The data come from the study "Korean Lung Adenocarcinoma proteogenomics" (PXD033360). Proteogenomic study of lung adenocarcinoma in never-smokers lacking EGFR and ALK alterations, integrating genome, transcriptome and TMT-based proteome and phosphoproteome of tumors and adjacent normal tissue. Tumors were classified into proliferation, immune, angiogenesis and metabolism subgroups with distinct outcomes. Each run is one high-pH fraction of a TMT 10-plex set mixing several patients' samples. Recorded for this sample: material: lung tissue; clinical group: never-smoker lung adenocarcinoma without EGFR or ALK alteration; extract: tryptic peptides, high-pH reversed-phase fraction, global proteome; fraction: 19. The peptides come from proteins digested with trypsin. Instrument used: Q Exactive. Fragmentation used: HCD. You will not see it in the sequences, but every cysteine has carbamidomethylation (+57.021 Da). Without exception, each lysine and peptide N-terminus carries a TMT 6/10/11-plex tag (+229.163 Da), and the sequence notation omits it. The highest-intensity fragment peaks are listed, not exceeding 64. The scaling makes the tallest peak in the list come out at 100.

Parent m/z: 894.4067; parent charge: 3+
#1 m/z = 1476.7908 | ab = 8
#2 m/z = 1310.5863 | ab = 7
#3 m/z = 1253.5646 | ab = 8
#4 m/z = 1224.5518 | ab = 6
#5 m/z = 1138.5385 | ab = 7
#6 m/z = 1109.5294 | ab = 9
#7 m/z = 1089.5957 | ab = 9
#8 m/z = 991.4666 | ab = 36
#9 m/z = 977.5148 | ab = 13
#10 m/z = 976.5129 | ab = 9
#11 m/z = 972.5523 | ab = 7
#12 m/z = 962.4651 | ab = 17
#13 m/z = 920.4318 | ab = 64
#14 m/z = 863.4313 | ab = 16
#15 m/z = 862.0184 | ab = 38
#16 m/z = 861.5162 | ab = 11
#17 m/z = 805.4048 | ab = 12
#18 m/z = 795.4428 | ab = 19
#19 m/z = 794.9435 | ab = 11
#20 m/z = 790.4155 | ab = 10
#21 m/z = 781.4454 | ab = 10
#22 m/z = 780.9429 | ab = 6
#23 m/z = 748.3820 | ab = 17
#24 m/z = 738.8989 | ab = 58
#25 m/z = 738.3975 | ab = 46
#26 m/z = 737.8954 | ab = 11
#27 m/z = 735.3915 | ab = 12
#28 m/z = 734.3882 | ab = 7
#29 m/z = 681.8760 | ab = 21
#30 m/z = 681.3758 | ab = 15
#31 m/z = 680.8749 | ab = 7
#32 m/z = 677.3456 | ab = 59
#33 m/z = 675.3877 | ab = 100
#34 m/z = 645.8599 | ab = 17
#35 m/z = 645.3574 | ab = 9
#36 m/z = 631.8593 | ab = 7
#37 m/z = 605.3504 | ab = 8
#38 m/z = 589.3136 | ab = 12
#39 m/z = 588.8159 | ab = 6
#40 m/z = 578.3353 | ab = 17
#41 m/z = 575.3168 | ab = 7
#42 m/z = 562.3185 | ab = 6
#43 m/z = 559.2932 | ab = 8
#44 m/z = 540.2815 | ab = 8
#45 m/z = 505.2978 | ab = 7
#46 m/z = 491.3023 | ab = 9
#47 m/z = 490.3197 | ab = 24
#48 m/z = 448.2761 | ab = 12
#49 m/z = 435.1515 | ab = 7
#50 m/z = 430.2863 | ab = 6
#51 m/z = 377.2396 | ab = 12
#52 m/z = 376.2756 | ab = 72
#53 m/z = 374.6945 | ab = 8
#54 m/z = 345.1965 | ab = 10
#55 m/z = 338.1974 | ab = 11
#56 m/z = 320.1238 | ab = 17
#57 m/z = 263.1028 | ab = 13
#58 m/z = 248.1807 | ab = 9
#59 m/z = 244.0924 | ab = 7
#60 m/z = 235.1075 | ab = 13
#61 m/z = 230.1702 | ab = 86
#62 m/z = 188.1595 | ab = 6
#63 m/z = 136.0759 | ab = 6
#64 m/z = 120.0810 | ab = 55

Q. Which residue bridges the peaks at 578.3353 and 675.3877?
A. Gap: 97.0524 | Match: proline (P) | Residue mass: 97.0528

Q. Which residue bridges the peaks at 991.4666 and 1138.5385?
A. The observed gap, 147.0719, agrees with the residue mass of phenylalanine (F), 147.0684.

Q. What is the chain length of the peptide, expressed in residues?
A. Its length is 22 residues.

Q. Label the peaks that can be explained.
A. y(1) (376.28), y(2) (491.30), y(3) (578.34), y(4) (675.39), y(4)++ (338.20), y(5) (790.42), y(7) (962.47), y(8) (1109.53), y(9) (1224.55), b(1) (377.24), b(2) (448.28), b(3) (505.30), b(4) (562.32), b(5) (677.35), b(6) (748.38), b(7) (805.40), b(8) (920.43), b(9) (991.47), b(10) (1138.54), b(11) (1253.56), b(12) (1310.59), FD-CO internal (235.11), GDA internal (244.09), FD internal (263.10), FDG internal (320.12), DGFD internal (435.15), immonium F (120.08), whole tag (230.17)

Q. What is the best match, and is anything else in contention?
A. FAGGDAGDAFDGFDFGDDPSDK
Estimated probability: 99%

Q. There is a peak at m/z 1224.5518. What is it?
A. m/z 1224.5518 is y(9): the last 9 residues (DFGDDPSDK), charge 1+.